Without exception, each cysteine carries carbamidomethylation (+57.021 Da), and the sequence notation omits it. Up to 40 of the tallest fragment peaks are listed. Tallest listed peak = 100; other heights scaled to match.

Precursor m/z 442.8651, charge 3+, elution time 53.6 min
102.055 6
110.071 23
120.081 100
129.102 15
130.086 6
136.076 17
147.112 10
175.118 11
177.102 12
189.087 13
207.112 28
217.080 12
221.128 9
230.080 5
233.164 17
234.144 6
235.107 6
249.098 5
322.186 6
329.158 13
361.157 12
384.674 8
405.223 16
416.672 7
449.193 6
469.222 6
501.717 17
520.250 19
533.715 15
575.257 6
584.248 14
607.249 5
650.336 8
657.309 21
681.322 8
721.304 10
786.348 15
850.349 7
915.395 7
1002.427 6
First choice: IFSEEHDM(ox)FR 99%
Modified residues: oxidation on M8
Elemental formula: C58H83N15O19S
Calculated mass: 1325.5710 Da
Error: +1.8 ppm
Bonds covered: 8 of 9
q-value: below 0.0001
Precursor neutral mass: 1325.573 Da
Order not fixed by the main ion series: S3-E4
Peak assignments: 102.055 [imm. E], 110.071 [imm. H], 120.081 [imm. F], 175.118 [y1], 189.087 [int SE-CO], 207.112 [int FS-CO], 217.080 [int SE], 233.164 [a2], 235.107 [int FS], 322.186 [y2], 329.158 [y5-CH4SO++], 361.157 [y5++], 405.223 [y3-CH4SO], 416.672 [y6-H2O++], 469.222 [y3], 501.717 [y8-CH4SO++], 520.250 [y4-CH4SO], 533.715 [y8++], 584.248 [y4], 607.249 [y9++], 657.309 [y5-CH4SO], 721.304 [y5], 786.348 [y6-CH4SO], 850.349 [y6], 915.395 [y7-CH4SO], 1002.427 [y8-CH4SO]

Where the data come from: The sample was prepared from Mytilus edulis. Recorded for this sample: material: digestive gland mitochondria; extract: phosphoprotein enrichment; treatment: hypoxia-reoxygenation (10 min anoxia, 15 min reoxygenation). Protein digestion was performed with trypsin. Analysis was carried out on Q Exactive.